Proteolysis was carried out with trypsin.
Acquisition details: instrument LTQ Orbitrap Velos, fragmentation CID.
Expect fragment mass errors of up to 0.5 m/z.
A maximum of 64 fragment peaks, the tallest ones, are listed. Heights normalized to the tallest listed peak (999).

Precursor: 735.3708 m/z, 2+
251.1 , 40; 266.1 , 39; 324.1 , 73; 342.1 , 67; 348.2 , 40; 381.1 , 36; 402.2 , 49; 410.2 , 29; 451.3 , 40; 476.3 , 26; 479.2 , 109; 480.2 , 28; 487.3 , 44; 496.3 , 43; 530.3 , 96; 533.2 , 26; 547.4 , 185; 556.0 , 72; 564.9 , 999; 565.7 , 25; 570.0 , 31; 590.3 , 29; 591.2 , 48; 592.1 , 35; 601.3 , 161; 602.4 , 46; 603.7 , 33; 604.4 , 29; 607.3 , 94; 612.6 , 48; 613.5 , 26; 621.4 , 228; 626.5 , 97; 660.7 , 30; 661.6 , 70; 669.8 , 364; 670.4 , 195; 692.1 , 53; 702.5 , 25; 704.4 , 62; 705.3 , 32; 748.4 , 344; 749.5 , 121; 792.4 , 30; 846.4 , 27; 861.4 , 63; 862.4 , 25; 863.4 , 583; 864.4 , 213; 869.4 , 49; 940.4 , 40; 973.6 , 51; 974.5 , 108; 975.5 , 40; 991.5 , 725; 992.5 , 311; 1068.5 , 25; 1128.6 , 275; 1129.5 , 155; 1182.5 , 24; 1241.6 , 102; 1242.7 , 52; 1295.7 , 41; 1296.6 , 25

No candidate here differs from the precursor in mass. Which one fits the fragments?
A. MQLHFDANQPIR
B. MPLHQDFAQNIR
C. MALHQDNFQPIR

Answer: B
The b and y ion matches total 5 for A, 21 for B and 7 for C.

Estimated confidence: 99%
Peaks accounted for: 324.1: b3-H2O, 342.1: b3, 402.2: y3, 451.3: a4, 479.2: b4, 480.2: b4 M+1, 496.3: y8++, 530.3: y4, 564.9: y9++, 590.3: b5-NH3, 601.3: y5, 602.4: y5 M+1, 607.3: b5, 621.4: y10++, 669.8: y11++, 704.4: b6-H2O, 748.4: y6, 749.5: y6 M+1, 846.4: y7-NH3, 863.4: y7, 864.4: y7 M+1, 869.4: b7, 940.4: b8, 974.5: y8-NH3, 975.5: y8-NH3 M+1, 991.5: y8, 992.5: y8 M+1, 1068.5: b9, 1128.6: y9, 1129.5: y9 M+1, 1182.5: b10, 1241.6: y10, 1242.7: y10 M+1, 1295.7: b11, 1296.6: b11 M+1